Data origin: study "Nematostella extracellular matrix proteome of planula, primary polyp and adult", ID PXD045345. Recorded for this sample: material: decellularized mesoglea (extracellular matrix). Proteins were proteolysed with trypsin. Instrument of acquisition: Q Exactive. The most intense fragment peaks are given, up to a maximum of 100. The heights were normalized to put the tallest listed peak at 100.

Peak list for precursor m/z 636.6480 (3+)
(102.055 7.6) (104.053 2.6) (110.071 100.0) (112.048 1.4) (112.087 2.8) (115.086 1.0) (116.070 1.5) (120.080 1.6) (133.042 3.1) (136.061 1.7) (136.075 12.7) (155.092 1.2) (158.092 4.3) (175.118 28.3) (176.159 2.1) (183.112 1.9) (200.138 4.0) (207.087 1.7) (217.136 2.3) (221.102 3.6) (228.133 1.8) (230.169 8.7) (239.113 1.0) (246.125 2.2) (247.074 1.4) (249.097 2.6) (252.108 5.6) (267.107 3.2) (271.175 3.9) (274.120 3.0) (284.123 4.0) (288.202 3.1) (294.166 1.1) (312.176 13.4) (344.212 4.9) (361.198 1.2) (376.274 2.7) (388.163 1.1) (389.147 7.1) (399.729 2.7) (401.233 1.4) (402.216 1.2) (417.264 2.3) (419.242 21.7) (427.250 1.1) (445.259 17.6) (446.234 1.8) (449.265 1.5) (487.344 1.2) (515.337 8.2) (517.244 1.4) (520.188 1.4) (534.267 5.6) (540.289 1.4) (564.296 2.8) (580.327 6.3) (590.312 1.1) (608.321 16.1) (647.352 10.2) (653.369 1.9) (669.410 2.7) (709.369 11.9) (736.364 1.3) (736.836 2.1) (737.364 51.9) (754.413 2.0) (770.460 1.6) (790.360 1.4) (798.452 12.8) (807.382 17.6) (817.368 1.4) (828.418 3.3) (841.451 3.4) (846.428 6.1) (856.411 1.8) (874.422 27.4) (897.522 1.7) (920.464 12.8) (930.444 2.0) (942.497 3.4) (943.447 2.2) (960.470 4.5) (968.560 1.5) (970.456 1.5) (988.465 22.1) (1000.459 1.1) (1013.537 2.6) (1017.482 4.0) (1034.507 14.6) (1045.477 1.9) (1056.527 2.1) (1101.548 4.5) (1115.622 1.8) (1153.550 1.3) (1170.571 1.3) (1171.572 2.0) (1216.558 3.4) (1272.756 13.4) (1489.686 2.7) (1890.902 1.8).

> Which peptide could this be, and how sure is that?
* [TMT6plex]-NTYEHNLC[Carbamidomethyl]LDMLR (confidence 99%)

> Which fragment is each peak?
175.118 y1; 288.202 y2; 419.242 y3; 534.267 y4; 647.352 y5; 807.382 y6; 920.464 y7; 1034.507 y8; 1171.572 y9; 344.212 b1; 445.259 b2; 608.321 b3; 737.364 b4; 874.422 b5; 988.465 b6; 1101.548 b7; 1489.686 b10; 158.092 y1-NH3; 271.175 y2-NH3; 401.233 y3-H2O; 402.216 y3-NH3; 517.244 y4-NH3; 790.360 y6-NH3; 1017.482 y8-NH3; 1153.550 y9-H2O; 427.250 b2-H2O; 590.312 b3-H2O; 856.411 b5-H2O; 970.456 b6-H2O; 736.836 b10-NH3++; 417.264 a2; 580.327 a3; 709.369 a4; 846.428 a5; 960.470 a6; 200.138 int. NL-CO; 228.133 int. NL; 239.113 int. EH-CO; 246.125 int. LC[Carbamidomethyl]-CO; 247.074 int. DM; 249.097 int. EH-H2O; 252.108 int. HN; 267.107 int. EH; 274.120 int. LC[Carbamidomethyl]; 388.163 int. NLC[Carbamidomethyl]; 389.147 int. C[Carbamidomethyl]LD; 520.188 int. C[Carbamidomethyl]LDM; 102.055 immonium E; 104.053 immonium M; 110.071 immonium H; 112.087 immonium R-NH3; 133.042 immonium C(cam); 136.075 immonium Y; 230.169 tag ion

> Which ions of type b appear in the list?
b1, b2, b3, b4, b5, b6, b7 and b10.

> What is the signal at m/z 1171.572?
At m/z 1171.572 the ion is y9, which denotes the last 9 residues (HNLCLDMLR), charge 1+.

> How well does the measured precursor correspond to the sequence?
The calculated value is m/z 636.6484, and the resulting error is -0.6 ppm.